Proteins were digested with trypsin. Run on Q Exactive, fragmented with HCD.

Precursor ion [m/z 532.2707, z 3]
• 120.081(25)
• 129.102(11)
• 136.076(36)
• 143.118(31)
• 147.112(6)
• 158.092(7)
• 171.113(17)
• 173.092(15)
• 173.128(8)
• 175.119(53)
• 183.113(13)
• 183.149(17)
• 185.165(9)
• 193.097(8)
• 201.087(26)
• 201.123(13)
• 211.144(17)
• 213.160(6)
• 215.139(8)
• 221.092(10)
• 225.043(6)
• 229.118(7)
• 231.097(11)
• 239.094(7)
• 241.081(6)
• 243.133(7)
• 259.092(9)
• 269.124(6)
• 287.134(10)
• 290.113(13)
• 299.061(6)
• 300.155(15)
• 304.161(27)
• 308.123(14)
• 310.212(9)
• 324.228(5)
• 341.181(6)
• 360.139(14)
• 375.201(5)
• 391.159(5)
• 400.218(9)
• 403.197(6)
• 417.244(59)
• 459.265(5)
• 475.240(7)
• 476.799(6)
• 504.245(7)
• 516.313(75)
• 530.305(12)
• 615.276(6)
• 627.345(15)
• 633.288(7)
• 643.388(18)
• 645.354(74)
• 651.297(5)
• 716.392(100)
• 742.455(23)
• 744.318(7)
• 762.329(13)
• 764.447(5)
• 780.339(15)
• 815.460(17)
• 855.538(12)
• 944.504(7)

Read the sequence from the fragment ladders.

Precursor: m/z 532.2707; charge: 3+; neutral mass: 1593.790 Da.

y-ion series, C-terminus onward, starting at 19.018 (water plus a proton):
y1 175.119: +156.101 = R
y2 304.161: +129.042 = E
y3 417.244: +113.083 = L/I
y4 516.313: +99.069 = V
y5 645.354: +129.041 = E
y6 716.392: +71.038 = A
y7 815.460: +99.068 = V
y8 944.504: +129.044 = E
The last y ion falls 650.29 short of MH+, which corresponds to residues left unassigned

b series, N-terminal residue first, counted from a proton (1.007):
b2 221.092: +220.085 = possibly G + Y
b3 308.123: +87.031 = S
b ion 651.297: +343.174 = residues left unassigned
b ion 780.339: +129.042 = E

So far the sequence reads [gap 220.085]S[gap 343.174]EVAEVLER, with masses in place of the unread parts. L stands for leucine or isoleucine, which have the same mass.

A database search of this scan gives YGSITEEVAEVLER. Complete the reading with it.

Gap 220.085 -> YG (220.085)
Gap 343.174 -> ITE (343.174)
Whole peptide: calculated 1593.789 Da, measured 1593.790.

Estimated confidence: very high, 99%
Peaks accounted for: 136.076 [imm Y], 143.118 [VA-CO internal], 158.092 [y1-NH3], 171.113 [VA internal], 173.092 [AE-CO internal], 173.128 [SI-CO internal], 175.119 [y1], 183.113 [SI-H2O internal], 185.165 [VL-CO internal], 193.097 [a2], 201.087 [AE internal], 201.123 [SI internal], 213.160 [VL internal], 215.139 [IT internal], 221.092 [b2], 229.118 [EV internal], 231.097 [TE internal], 241.081 [EE-H2O internal], 243.133 [LE internal], 259.092 [EE internal], 287.134 [y2-NH3], 290.113 [b3-H2O], 300.155 [EVA internal], 304.161 [y2], 308.123 [b3], 360.139 [TEE internal], 400.218 [y3-NH3], 403.197 [b4-H2O], 417.244 [y3], 504.245 [b5-H2O], 516.313 [y4], 627.345 [y5-H2O], 633.288 [b6-H2O], 645.354 [y5], 651.297 [b6], 716.392 [y6], 762.329 [b7-H2O], 780.339 [b7], 815.460 [y7], 944.504 [y8]